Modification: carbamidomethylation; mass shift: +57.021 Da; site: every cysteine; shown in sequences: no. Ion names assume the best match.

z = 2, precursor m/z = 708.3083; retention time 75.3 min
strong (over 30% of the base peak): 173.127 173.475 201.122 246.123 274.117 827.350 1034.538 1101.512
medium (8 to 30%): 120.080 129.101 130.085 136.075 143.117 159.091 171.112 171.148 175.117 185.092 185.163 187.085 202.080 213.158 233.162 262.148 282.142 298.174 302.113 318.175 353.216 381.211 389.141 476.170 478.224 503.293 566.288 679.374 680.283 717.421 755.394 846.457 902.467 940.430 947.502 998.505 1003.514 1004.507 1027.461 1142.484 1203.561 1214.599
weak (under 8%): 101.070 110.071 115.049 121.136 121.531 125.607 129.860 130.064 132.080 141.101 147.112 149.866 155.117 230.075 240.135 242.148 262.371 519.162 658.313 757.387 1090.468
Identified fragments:
immonium F: 120.080
immonium W: 159.091
y1+: 175.117
a2+: 246.123
y2+: 262.148
b2+: 274.117
b3+: 389.141
b4+: 476.170
y4+: 478.224
y6+: 680.283
y7+: 827.350
y8+: 940.430
y9+: 1027.461
y10+: 1142.484
Peptide call: SWDSLFSDSESR
ID confidence: 99%
Lower-ranked matches: none
Chemical formula: C60H86N16O24
Precursor mass error: +1.4 ppm
Bond coverage: 8 of 11
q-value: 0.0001
Protein's organism: Labeo rohita
Neutral mass: 1414.602 Da
Order not fixed by the main ion series: S1-W2, S7-D8, S9-E10

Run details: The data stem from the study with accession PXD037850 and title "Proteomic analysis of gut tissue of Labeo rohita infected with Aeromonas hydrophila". This sample is of Labeo rohita origin. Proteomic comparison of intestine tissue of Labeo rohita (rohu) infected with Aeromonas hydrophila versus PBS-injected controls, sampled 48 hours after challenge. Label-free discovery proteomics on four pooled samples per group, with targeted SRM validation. Experimental condition: material: intestine tissue; treatment: vehicle (PBS injection); time: 48 hours post infection. For digestion, trypsin was used. MS instrument: Orbitrap Fusion | fragmentation: HCD.